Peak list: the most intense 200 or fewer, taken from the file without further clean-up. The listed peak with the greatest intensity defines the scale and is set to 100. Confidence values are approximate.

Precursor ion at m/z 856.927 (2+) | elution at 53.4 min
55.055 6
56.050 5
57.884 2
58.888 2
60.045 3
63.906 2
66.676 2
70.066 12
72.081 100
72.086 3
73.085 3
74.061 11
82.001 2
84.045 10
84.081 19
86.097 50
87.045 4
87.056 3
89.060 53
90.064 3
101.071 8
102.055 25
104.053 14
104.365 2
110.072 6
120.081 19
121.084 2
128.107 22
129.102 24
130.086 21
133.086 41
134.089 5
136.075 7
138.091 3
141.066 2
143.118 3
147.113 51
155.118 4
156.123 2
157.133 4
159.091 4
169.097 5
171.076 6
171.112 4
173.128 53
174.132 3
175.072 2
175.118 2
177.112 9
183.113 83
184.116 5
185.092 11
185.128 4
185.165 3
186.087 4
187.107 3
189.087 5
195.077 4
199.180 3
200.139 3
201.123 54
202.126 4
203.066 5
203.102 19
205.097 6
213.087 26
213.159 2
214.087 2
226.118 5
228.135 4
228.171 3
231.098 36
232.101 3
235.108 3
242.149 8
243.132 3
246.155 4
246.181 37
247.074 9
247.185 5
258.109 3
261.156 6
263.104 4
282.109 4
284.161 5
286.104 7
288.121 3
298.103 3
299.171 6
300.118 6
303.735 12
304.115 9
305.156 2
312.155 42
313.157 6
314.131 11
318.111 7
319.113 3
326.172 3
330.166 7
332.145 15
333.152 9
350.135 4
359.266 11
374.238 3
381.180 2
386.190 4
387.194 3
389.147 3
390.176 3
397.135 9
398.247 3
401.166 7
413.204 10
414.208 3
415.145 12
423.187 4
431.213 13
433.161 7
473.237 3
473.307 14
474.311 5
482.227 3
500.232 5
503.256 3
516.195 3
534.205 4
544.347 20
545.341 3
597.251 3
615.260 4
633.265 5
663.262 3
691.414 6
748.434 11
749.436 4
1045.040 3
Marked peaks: immonium S at 60.05, immonium V at 72.08, immonium V 13C at 73.09, immonium T at 74.06, immonium E-H2O at 84.05, immonium K-NH3 at 84.08, immonium L/I at 86.10, immonium N at 87.06, immonium Q at 101.07, immonium E at 102.06, immonium F at 120.08, immonium F 13C at 121.08, y1-H2O at 129.10, y1-NH3 at 130.09, y1 at 147.11, internal-TS-H2O at 171.08, a2 at 173.13, a2 13C at 174.13, internal-SD-CO at 175.07, b2-H2O at 183.11, b2-H2O 13C at 184.12, internal-IV-CO at 185.17, internal-GQ at 186.09, internal-TS at 189.09, internal-NI-CO at 200.14, b2 at 201.12, b2 13C at 202.13, internal-SD at 203.07, internal-TE-CO at 203.10, internal-FG at 205.10, internal-TE-H2O at 213.09, internal-IV at 213.16, internal-NI at 228.14, y2-H2O at 228.17, internal-TE at 231.10, internal-TE 13C at 232.10, internal-DF-CO at 235.11, y2 at 246.18, y2 13C at 247.19, internal-DF at 263.10, internal-TSD-H2O at 286.10, internal-ANI at 299.17, internal-TSD at 304.12, b3-H2O at 312.16, b3-H2O 13C at 313.16, b3 at 330.17, internal-TET at 332.15, internal-SDF at 350.14, y3 at 359.27, internal-FGQG at 390.18, b4-H2O at 413.20, b4-H2O 13C at 414.21, b4 at 431.21, y4 at 473.31, y4 13C at 474.31, b5-H2O at 500.23, y5 at 544.35, b6-H2O at 615.26, y6 at 691.41, y7 at 748.43, y7 13C at 749.44
Peptide call: VTETSDFGQGFANIVK [99%]
Mods: none
Molecular formula: C76H117N19O26
Intensity explained: 67%
Bond coverage: 10 of 15
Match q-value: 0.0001
Measured neutral mass: 1711.839 Da
Residues the ladder does not order: V1-T2, S5-Q9

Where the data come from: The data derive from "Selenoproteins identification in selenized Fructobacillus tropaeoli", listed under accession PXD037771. The sample originates from Fructobacillus tropaeoli. The protease used was trypsin. Precursors were fragmented using HCD; instrument: Q Exactive HF.